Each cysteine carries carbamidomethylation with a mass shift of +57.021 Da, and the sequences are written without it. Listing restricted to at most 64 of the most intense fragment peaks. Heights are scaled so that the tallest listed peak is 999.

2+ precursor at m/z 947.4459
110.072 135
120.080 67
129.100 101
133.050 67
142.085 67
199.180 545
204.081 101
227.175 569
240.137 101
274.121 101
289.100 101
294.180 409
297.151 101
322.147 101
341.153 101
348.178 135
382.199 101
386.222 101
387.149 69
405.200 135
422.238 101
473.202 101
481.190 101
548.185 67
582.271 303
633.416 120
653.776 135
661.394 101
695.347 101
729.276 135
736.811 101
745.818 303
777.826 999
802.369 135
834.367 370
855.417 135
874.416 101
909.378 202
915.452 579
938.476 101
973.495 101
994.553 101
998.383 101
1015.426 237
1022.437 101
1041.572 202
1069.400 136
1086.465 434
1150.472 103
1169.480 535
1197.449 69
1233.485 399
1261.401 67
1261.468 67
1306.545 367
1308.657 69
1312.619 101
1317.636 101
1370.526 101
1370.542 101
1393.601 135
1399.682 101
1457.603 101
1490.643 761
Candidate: LILPSHM[Oxidation]ACCLCQFK (confidence 99%)
Elemental formula: C81H132N22O22S4; Calculated monoisotopic mass: 1892.8769 Da; Precursor mass error: +0.2 ppm; Intensity explained: 49%; Cleavages seen: 11 of 14; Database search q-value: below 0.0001; Measured neutral mass: 1892.877 Da; Stretches of unproven order: F14-K15
Fragment annotation: 777.826 is y(12)(2+), 227.175 is b(2), 199.180 is a(2), 1086.465 is y(8), 294.180 is y(2), 1233.485 is y(9), 834.367 is y(13)(2+), 1306.545 is y(10)-CH4SO, 582.271 is y(4), 745.818 is y(12)-CH4SO(2+), 1015.426 is y(7), 110.072 is immonium H, 274.121 is int. CL, 422.238 is y(3), 661.394 is b(6), 695.347 is y(5), 998.383 is y(7)-NH3, 1312.619 is b(11), 1370.542 is y(10), 1457.603 is y(11), 120.080 is immonium F

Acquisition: The sample was sourced from Sus scrofa domesticus. Sperm pellets extracted in urea/thiourea/CHAPS buffer, cleaned by 1D SDS-PAGE, in-gel trypsin digestion; nanoLC C18 180 min gradient on TripleTOF 5600, data-dependent acquisition for the spectral library and SWATH for quantification. The sample: material: spermatozoa. Cleaved with trypsin. Acquisition instrument: TripleTOF 5600.